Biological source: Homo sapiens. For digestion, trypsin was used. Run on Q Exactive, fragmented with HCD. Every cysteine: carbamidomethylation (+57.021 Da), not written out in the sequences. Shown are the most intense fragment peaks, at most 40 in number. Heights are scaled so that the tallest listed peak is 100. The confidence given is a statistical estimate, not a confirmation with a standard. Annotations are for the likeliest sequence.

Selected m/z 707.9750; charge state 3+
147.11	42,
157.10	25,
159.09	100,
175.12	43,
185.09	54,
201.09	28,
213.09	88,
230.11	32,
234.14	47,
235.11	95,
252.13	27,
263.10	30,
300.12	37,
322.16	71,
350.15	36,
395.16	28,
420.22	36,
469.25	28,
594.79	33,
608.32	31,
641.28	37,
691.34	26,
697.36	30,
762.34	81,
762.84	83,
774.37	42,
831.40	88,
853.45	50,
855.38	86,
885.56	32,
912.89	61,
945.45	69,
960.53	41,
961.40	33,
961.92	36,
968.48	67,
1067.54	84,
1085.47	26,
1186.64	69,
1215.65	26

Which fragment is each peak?
147.11,y(1)
159.09,W immonium
201.09,b(2)
234.14,y(2)
300.12,SPD internal
395.16,b(4)-H2O
420.22,y(3)
594.79,y(10)++
762.34,y(13)++
762.84,y(13)++ isotope
774.37,y(6)
831.40,y(7)
855.38,y(14)++
912.89,y(15)++
945.45,y(8)

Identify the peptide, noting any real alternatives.
(+42.01)-ASPDWGYDDKNGPEQWSK
Certainty: near certain

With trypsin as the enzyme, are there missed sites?
Yes, 1: after K10.